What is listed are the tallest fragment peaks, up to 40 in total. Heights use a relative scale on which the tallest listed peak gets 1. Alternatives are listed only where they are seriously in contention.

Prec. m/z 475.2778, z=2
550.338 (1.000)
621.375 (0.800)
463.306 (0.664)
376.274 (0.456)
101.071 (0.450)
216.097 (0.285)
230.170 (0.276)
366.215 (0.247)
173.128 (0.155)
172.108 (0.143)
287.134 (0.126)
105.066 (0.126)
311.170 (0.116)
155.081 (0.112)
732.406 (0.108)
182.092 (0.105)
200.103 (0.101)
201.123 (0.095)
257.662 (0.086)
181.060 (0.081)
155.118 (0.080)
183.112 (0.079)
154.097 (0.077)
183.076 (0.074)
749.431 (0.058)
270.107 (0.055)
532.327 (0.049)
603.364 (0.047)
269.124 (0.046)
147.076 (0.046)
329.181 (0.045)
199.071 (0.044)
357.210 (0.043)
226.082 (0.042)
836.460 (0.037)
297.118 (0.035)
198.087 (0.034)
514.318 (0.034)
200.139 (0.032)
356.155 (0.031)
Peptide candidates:
* LSQASSK(tmt) (almost certain, 99%)
Monoisotopic mass: 948.5443 Da; Bonds covered: 6 of 6; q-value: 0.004; From protein: Phosphatidylinositol 3-kinase regulatory subunit alpha (Pik3r1, P26450); Taxon: Mus musculus; Precursor neutral mass: 948.541 Da
Interpreted peaks:
550.338 (1.000) "y3"
621.375 (0.800) "y4"
463.306 (0.664) "y2"
376.274 (0.456) "y1"
101.071 (0.450) "imm. Q"
216.097 (0.285) "SQ internal"
230.170 (0.276) "whole tag"
366.215 (0.247) "y5-H2O++"
173.128 (0.155) "a2"
172.108 (0.143) "QA-CO internal"
287.134 (0.126) "SQA internal"
105.066 (0.126) "n/a"
311.170 (0.116) "b3-H2O"
155.081 (0.112) "n/a"
732.406 (0.108) "y5-NH3"
182.092 (0.105) "n/a"
200.103 (0.101) "QA internal"
201.123 (0.095) "b2"
257.662 (0.086) "n/a"
181.060 (0.081) "n/a"
155.118 (0.080) "n/a"
183.112 (0.079) "b2-H2O"
154.097 (0.077) "n/a"
183.076 (0.074) "n/a"
749.431 (0.058) "y5"
270.107 (0.055) "n/a"
532.327 (0.049) "y3-H2O"
603.364 (0.047) "y4-H2O"
269.124 (0.046) "SQA-H2O internal"
147.076 (0.046) "n/a"
329.181 (0.045) "b3"
199.071 (0.044) "n/a"
357.210 (0.043) "n/a"
226.082 (0.042) "n/a"
836.460 (0.037) "y6"
297.118 (0.035) "n/a"
198.087 (0.034) "SQ-H2O internal"
514.318 (0.034) "n/a"
200.139 (0.032) "n/a"
356.155 (0.031) "n/a"

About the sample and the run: The origin of the sample is Mus musculus. Sample conditions: material: CD4+ T cell blasts; extract: streptavidin affinity purification; mixed: p110δ-AviTag vs control pull-down, unstimulated vs TCR-stimulated. The proteins were cleaved with trypsin. Recorded with HCD fragmentation (instrument: Q Exactive Plus).